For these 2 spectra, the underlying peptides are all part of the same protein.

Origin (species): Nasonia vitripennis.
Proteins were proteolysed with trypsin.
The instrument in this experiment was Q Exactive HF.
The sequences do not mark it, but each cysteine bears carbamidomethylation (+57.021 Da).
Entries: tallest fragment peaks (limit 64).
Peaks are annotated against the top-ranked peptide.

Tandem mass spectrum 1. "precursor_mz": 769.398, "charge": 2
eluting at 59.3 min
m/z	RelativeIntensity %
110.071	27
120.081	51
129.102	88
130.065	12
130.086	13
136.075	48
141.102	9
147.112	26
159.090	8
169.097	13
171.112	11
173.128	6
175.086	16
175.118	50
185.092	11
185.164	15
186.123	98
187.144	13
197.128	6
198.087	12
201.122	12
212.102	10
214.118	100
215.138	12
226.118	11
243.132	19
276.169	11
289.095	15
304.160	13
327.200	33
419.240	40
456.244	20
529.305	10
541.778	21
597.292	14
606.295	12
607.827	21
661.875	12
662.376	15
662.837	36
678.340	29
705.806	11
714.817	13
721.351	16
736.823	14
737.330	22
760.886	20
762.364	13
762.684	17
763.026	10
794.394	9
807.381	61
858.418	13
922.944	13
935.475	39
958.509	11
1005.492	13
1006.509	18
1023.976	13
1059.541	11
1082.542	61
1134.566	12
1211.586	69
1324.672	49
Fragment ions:
* 120.081 = immonium F
* 175.118 = y1
* 186.123 = a2
* 197.128 = int(VP)
* 214.118 = b2
* 215.138 = int(IE-CO)
* 243.132 = int(IE)
* 276.169 = int(FK)
* 327.200 = b3
* 419.240 = y3
* 456.244 = b4
* 541.778 = y8++
* 597.292 = y9-H2O++
* 606.295 = y9++
* 662.837 = y10++
* 678.340 = y5
* 760.886 = prec-NH3++
* 807.381 = y6
* 935.475 = y7
* 1082.542 = y8
* 1211.586 = y9
* 1324.672 = y10
Best candidate: NVIEFKECVPFR (confidence 99%)

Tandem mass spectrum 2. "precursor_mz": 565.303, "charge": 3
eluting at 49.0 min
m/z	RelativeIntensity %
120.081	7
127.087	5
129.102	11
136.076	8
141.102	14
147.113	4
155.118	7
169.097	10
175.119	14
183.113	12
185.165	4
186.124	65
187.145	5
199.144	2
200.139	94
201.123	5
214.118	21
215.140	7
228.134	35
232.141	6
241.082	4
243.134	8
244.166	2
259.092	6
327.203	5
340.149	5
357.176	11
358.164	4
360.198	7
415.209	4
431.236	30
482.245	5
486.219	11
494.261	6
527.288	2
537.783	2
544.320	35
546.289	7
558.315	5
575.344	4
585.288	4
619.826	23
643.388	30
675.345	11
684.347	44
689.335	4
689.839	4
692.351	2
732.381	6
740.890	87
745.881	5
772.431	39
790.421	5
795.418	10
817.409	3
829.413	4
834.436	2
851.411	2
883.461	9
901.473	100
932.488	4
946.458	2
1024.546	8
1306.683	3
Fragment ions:
* 120.081 = immonium F
* 175.119 = y1
* 186.124 = a2
* 214.118 = b2
* 327.203 = b3
* 482.245 = y7++
* 494.261 = y11+++
* 527.288 = y12+++
* 537.783 = y8-NH3++
* 546.289 = y8++
* 558.315 = y4-NH3
* 575.344 = y4
* 619.826 = y9++
* 675.345 = y10-H2O++
* 684.347 = y10++
* 732.381 = y11-NH3++
* 740.890 = y11++
* 790.421 = y12++
* 817.409 = y6-NH3
* 834.436 = y6
* 946.458 = y7-NH3
Best candidate: NVIEFKECVPFRR (confidence 90%)
Probably mixed in: NIEEVIAQGR [z=2] - b2 228.134, y2 232.141, b3 357.176, y3 360.198, y4 431.236, b4 486.219, y5 544.320, b5 585.288, y6 643.388, y7 772.431, y8 901.473

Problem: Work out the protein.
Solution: Large ribosomal subunit protein uL22 (100118206, A0A7M7HJN3).

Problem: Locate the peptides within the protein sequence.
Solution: NVIEFKECVPFR (50-61), NVIEFKECVPFRR (50-62).

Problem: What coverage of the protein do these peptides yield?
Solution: 7% of the sequence (13 out of 185 residues).